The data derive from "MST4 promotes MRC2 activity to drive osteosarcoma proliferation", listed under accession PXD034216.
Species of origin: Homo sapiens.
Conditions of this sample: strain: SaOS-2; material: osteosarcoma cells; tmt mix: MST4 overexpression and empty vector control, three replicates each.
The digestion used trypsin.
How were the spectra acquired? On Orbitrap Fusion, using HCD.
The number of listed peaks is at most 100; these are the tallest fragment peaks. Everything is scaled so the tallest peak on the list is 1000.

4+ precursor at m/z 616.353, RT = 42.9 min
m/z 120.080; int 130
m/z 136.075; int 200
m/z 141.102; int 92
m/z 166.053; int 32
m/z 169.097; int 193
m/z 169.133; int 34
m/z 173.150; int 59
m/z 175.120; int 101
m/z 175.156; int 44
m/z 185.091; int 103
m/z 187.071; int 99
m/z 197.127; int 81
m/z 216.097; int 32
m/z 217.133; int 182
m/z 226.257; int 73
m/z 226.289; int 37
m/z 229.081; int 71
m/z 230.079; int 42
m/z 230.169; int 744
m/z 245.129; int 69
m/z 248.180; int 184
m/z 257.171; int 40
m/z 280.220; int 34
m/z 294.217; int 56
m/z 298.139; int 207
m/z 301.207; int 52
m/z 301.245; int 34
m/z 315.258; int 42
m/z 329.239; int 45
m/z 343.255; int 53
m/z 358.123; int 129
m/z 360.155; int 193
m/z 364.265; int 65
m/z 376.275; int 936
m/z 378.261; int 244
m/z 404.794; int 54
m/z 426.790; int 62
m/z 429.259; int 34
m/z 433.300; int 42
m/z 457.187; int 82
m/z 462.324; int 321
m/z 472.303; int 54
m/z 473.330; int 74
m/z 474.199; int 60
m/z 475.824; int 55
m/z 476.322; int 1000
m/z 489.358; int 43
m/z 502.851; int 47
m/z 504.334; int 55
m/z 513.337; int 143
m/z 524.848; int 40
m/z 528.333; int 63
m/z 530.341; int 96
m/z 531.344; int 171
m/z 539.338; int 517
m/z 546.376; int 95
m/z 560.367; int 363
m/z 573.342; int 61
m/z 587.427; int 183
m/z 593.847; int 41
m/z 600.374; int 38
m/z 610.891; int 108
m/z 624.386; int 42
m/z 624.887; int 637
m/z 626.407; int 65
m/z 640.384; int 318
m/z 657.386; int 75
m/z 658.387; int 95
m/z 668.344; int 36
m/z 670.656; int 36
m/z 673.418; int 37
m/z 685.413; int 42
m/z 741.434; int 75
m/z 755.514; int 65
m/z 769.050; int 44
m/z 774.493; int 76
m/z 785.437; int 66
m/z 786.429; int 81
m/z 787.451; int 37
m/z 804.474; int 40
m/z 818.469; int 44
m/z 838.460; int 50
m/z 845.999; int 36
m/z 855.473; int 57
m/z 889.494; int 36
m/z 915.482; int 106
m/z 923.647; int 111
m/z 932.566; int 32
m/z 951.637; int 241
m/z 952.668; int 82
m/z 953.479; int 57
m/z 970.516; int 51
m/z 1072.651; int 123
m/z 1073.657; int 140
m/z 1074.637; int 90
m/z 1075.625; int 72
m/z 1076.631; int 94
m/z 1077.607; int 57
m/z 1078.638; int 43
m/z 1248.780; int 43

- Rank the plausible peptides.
  [TMT6plex]-K[TMT6plex]PAPVPAEPFDNTTYK[TMT6plex]
Posterior probability: 99%

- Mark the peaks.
  120.080: imm(F) | 136.075: imm(Y) | 141.102: internal PA-CO | 169.097: internal PA | 169.133: internal PV-CO | 197.127: internal PV | 216.097: internal NT | 217.133: internal PF-CO | 230.169: intact tag | 245.129: internal PF | 294.217: b1++ | 298.139: internal PAE | 360.155: internal PFD | 376.275: y1 | 378.261: b3++ | 426.790: b4++ | 474.199: internal PFDN | 476.322: b5++ | 524.848: b6++ | 539.338: y2 | 560.367: b7++ | 587.427: b1 | 624.887: b8++ | 640.384: y3 | 673.418: b9++ | 741.434: y4 | 755.514: b3 | 855.473: y5 | 923.647: a5 | 951.637: b5 | 953.479: y6-NH3 | 1248.780: b8